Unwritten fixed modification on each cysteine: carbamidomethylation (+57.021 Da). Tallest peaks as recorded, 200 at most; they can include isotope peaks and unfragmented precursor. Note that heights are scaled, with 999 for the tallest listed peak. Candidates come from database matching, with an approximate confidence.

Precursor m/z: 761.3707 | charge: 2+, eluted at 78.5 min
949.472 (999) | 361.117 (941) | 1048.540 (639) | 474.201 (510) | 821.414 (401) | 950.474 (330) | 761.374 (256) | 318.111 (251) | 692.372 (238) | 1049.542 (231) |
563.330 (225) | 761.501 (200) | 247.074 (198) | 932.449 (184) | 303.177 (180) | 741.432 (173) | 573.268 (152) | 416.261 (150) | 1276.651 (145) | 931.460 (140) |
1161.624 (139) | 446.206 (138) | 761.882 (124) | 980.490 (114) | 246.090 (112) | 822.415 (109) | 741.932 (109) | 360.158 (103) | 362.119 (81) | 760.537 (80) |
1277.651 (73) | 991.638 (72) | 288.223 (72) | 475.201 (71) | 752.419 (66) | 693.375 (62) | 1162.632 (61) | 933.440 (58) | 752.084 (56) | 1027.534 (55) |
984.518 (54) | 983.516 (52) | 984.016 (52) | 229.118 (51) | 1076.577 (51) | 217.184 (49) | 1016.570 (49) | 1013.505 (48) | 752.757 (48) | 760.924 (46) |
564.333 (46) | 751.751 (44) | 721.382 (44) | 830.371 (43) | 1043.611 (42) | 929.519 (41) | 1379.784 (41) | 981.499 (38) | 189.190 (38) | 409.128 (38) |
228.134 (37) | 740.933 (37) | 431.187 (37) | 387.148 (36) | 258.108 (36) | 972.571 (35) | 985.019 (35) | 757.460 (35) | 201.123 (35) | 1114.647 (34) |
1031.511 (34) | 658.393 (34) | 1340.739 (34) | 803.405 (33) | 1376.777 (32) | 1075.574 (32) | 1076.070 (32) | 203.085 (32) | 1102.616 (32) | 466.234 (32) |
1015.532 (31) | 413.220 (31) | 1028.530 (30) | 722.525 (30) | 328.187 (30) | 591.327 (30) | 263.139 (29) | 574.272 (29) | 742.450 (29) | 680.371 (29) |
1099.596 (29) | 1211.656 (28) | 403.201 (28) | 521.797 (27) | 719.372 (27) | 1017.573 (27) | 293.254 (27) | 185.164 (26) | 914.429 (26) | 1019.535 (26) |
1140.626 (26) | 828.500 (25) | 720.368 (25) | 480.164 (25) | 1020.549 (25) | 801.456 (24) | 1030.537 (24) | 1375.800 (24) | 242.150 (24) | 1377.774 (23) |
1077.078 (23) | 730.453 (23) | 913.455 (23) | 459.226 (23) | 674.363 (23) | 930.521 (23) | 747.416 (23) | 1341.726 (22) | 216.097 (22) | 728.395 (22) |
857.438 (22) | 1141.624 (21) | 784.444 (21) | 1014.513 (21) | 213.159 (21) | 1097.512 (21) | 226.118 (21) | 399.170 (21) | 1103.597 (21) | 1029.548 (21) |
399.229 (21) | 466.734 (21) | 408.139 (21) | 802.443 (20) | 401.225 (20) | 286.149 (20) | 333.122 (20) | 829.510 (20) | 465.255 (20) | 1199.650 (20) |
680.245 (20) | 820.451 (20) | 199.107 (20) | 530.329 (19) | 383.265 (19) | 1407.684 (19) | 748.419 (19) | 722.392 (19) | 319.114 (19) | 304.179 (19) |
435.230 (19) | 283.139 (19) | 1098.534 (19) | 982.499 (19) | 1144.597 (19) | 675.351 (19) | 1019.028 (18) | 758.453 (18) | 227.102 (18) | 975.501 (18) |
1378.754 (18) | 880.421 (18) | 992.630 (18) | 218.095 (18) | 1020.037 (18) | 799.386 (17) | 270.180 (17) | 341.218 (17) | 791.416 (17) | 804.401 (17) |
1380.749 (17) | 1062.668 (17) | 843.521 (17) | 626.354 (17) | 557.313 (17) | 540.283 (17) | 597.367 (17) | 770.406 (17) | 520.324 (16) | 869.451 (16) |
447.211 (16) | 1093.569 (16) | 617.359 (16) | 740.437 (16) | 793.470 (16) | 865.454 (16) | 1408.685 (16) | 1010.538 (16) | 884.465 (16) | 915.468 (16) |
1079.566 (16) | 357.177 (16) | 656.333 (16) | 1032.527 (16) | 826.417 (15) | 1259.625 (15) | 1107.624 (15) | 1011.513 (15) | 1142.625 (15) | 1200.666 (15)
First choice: (carb)-AMDLVQEEFLQR
Confidence: very strong
Lower-ranked matches: -
Chemical formula: C65H104N18O22S; Calculated monoisotopic mass: 1520.7293 Da; Error: -1.6 ppm; Bonds covered: 10 of 11; Protein match: MYG1 exonuclease (MYG1, Q9HB07); Protein positions: 220-231; Organism: Homo sapiens; Stretches of unproven order: Q11-R12
Assignments: 303.177: y2; 416.261: y3; 563.330: y4; 692.372: y5; 821.414: y6; 949.472: y7; 1048.540: y8; 1161.624: y9; 1276.651: y10; 1407.684: y11; 246.090: b2; 361.117: b3; 474.201: b4; 573.268: b5; 830.371: b7; 286.149: y2-NH3; 674.363: y5-H2O; 675.351: y5-NH3; 803.405: y6-H2O; 931.460: y7-H2O; 932.449: y7-NH3; 466.234: y7-H2O++; 1030.537: y8-H2O; 1031.511: y8-NH3; 1144.597: y9-NH3; 1259.625: y10-NH3; 218.095: a2; 333.122: a3; 446.206: a4; 761.374: precursor++; 185.164: internal-LV-CO; 201.123: internal-DL-CO; 213.159: internal-LV; 228.134: internal-VQ; 229.118: internal-DL; 242.150: internal-LQ; 247.074: internal-MD; 258.108: internal-QE; 328.187: internal-DLV; 341.218: internal-LVQ; 357.177: internal-VQE; 360.158: internal-MDL; 387.148: internal-QEE; 459.226: internal-MDLV; 304.179: y2 13C; 362.119: b3 13C; 447.211: a4 13C; 466.734: y7-H2O++ 13C; 475.201: b4 13C; 564.333: y4 13C; 574.272: b5 13C; 693.375: y5 13C; 761.882: precursor++ 13C; 804.401: y6-H2O 13C; 822.415: y6 13C; 950.474: y7 13C; 1049.542: y8 13C; 1162.632: y9 13C; 1277.651: y10 13C; 1408.685: y11 13C

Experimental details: Biological source: Homo sapiens. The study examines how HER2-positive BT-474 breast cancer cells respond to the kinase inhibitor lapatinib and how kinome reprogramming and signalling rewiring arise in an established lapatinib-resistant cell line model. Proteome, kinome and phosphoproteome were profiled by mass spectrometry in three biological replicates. The sample: strain: BT-474; material: cultured breast cancer cells; extract: full proteome, hydrophilic strong anion exchange fractionation; fraction: 15. Enzymatic digestion was performed using trypsin. MS2 fragmentation method: HCD.